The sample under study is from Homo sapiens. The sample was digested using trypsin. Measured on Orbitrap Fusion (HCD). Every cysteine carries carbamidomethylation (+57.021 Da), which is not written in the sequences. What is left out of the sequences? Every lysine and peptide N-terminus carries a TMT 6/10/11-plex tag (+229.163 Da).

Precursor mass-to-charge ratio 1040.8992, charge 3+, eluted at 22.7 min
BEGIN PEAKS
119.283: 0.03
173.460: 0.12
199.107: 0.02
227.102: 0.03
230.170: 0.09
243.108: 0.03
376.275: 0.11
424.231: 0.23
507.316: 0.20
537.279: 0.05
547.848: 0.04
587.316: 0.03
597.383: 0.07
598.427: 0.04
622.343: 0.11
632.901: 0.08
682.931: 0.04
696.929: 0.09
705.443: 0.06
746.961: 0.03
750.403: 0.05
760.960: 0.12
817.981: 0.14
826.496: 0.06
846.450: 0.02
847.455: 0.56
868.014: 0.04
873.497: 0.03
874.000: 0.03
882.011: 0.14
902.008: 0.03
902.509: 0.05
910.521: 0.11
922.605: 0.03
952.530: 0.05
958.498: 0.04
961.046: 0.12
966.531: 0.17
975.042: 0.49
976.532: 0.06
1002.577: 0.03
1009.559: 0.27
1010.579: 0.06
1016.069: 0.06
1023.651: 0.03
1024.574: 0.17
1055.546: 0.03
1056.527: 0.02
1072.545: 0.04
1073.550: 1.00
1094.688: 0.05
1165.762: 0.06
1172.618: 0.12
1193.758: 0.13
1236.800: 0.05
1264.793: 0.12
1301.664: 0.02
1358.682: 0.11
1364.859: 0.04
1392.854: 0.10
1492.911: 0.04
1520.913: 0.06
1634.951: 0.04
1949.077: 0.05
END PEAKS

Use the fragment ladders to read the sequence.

Charge 3+ and m/z 1040.8992 put the neutral mass of the precursor at 3119.676 Da.

y ions read from the C-terminal end; the starting point is water plus a proton (19.018):
y1 376.275: +357.257 = K(+229.16)
y2 507.316: +131.041 = M
y3 622.343: +115.027 = D
y4 750.403: +128.060 = Q
y5 847.455: +97.052 = P
y7 1073.550: +226.095 = maybe E + P; order not shown
y8 1172.618: +99.068 = V
y9 1301.664: +129.046 = E
y10 1358.682: +57.018 = G
Subtract the last y ion from the whole peptide (MH+): 1762.00 = an unassigned stretch

Series: b; read from: N-terminus; start: a proton (1.007):
b? 598.427: +597.420 = an unassigned stretch
b? 922.605: +324.178 = an unassigned stretch
b? 1023.651: +101.046 = T
b? 1094.688: +71.037 = A
b? 1193.758: +99.070 = V
b? 1264.793: +71.035 = A
b? 1392.854: +128.061 = Q
b? 1520.913: +128.059 = Q
b? 1634.951: +114.038 = N
b? 1949.077: +314.126 = maybe Q + W; order not shown

From b 1634.951, y 1358.682 and the neutral mass: 128.06 = Q

Partial sequence: {597.420}{324.178}TAVAQQNQGEV{226.095}PQDMK.

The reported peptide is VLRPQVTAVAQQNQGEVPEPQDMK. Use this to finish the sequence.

597.420 Da is [TMT6plex]-VLR, whose residues add up to 597.417.
324.178 Da is PQV, whose residues add up to 324.180.
226.095 Da is PE, whose residues add up to 226.095.
Its calculated mass is 3119.680 Da, and the precursor gives 3119.676.

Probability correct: 99%
Fragment assignments: [(376.28, "y1 +K"), (507.32, "y2 +M"), (622.34, "y3 +D"), (750.40, "y4 +Q"), (847.46, "y5 +P"), (424.23, "y5(2+)"), (1073.55, "y7 +PE"), (537.28, "y7(2+)"), (1172.62, "y8 +V"), (1301.66, "y9 +E"), (1358.68, "y10 +G"), (598.43, "b3 +VLR"), (922.61, "b6 +PQV"), (1023.65, "b7 +T"), (1094.69, "b8 +A"), (547.85, "b8(2+)"), (1193.76, "b9 +V"), (597.38, "b9(2+)"), (1264.79, "b10 +A"), (632.90, "b10(2+)"), (1392.85, "b11 +Q"), (696.93, "b11(2+)"), (1520.91, "b12 +Q"), (760.96, "b12(2+)"), (1634.95, "b13 +N"), (817.98, "b13(2+)"), (882.01, "b14(2+) +Q"), (910.52, "b15(2+) +G"), (1949.08, "b16 +E"), (975.04, "b16(2+)"), (1024.57, "b17(2+) +V"), (1055.55, "y7-H2O"), (1056.53, "y7-NH3"), (873.50, "b14-NH3(2+)"), (902.01, "b15-NH3(2+)"), (966.53, "b16-NH3(2+)"), (1016.07, "b17-NH3(2+)"), (1165.76, "a9"), (1236.80, "a10"), (1364.86, "a11"), (1492.91, "a12"), (199.11, "PE-CO internal"), (227.10, "PE internal"), (243.11, "QN internal"), (230.17, "intact tag"), (874.00, "b14-NH3(2+)+i"), (902.51, "b15-NH3(2+)+i")]